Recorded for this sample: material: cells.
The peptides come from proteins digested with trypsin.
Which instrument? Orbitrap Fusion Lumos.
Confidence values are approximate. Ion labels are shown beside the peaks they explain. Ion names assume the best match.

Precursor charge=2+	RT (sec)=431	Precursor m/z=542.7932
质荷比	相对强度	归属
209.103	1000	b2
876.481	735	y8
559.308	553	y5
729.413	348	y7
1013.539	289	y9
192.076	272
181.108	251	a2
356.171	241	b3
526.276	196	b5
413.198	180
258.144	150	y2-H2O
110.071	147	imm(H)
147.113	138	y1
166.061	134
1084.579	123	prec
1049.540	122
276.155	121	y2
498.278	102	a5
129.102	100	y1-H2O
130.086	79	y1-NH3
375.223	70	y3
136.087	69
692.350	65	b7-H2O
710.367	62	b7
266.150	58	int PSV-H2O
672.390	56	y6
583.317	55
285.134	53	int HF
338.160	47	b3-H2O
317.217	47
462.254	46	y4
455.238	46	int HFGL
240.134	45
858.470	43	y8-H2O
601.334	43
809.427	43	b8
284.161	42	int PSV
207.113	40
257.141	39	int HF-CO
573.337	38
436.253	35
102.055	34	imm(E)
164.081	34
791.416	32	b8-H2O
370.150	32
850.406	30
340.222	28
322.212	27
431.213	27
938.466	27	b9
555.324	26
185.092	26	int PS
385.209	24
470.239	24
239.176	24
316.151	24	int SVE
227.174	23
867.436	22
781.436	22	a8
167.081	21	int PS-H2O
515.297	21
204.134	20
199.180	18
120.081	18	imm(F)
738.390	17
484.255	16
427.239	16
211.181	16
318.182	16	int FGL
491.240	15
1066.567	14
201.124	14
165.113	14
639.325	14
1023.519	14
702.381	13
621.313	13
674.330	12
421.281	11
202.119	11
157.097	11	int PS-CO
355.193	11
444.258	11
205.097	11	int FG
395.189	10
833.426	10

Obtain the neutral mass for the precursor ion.
1083.572 Da, calculated as (m/z − 1.00728) × 2.

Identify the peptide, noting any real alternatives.
1) AHFGLPSVEK 0.99

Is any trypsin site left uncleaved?
Missed sites: 0.

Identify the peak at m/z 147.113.
m/z 147.113 is identified as y1, representing the last residue (K), charge 1+.

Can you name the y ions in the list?
y1, y2, y3, y4, y5, y6, y7, y8 and y9.

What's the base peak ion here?
The ion b2 accounts for m/z 209.103: the first 2 residues (AH), charge 1+.